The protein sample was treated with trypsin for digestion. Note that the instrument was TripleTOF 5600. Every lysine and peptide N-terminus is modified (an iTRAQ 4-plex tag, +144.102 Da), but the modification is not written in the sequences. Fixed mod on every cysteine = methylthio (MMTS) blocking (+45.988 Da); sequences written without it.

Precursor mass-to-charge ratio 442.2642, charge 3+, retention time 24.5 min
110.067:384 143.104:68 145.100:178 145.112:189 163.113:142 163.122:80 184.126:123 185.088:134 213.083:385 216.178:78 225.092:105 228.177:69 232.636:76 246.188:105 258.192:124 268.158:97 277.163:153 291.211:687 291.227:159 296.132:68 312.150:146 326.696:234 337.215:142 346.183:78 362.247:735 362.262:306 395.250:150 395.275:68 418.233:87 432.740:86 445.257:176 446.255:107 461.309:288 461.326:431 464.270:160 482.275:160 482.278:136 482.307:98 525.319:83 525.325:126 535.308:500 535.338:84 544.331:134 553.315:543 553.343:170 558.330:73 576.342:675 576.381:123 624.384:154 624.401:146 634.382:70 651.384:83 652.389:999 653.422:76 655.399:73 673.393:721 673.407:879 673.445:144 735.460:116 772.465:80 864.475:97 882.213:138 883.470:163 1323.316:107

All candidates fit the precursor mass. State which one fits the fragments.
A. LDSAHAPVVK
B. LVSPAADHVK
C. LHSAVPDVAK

LHSAVPDVAK, candidate C. Ion matches (b and y): 2 for A, 2 for B and 16 for C.

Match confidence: 99%
Peak labels: y1 at 291.211, y2 at 362.247, y3 at 461.326, y4 at 576.342, y5 at 673.407, y6 at 772.465, b1 at 258.192, b2 at 395.250, b3 at 482.278, b4 at 553.315, b4^2 at 277.163, b5 at 652.389, b5^2 at 326.696, b7 at 864.475, b7^2 at 432.740, b8^2 at 482.275, y4-H2O at 558.330, y5-H2O at 655.399, b3-H2O at 464.270, b3-H2O^2 at 232.636, b4-H2O at 535.308, b4-H2O^2 at 268.158, b5-H2O at 634.382, a4 at 525.325, int. HSA at 296.132